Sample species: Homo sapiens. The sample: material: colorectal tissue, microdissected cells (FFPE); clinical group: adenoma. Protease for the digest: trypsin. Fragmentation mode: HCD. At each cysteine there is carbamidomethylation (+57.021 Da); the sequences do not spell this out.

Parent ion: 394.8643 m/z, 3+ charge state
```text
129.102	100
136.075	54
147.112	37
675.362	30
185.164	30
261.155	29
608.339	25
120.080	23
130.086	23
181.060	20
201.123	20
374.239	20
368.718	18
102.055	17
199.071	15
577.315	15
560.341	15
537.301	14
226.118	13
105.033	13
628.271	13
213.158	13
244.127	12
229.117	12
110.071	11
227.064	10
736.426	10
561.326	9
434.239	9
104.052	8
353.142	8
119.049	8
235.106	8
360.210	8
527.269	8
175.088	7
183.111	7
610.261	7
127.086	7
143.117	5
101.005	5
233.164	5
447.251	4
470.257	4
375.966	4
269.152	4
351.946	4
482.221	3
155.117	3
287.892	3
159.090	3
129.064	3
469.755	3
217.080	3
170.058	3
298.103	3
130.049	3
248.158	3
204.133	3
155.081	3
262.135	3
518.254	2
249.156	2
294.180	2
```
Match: EDAMKAYINK, 99%
Modifications: none; Elemental formula: C51H83N13O17S; Calculated monoisotopic mass: 1181.5751 Da; Mass error: -3.4 ppm; Explained intensity: 55%; Bond coverage: 9 of 9; Protein's organism: Homo sapiens; Order not fixed by the main ion series: none
Interpreted peaks: 147.112 is y1+ | 261.155 is y2+ | 374.239 is y3+ | 537.301 is y4+ | 269.152 is y4++ | 608.339 is y5+ | 736.426 is y6+ | 368.718 is y6++ | 434.239 is y7++ | 469.755 is y8++ | 527.269 is y9++ | 129.102 is y1-H2O+ | 130.086 is y1-NH3+ | 244.127 is y2-NH3+ | 360.210 is y6-NH3++ | 227.064 is b2-H2O+ | 298.103 is b3-H2O+ | 628.271 is b6-H2O+ | 102.055 is a1+ | 217.080 is a2+ | 235.106 is internal AY | 104.052 is immonium M | 136.075 is immonium Y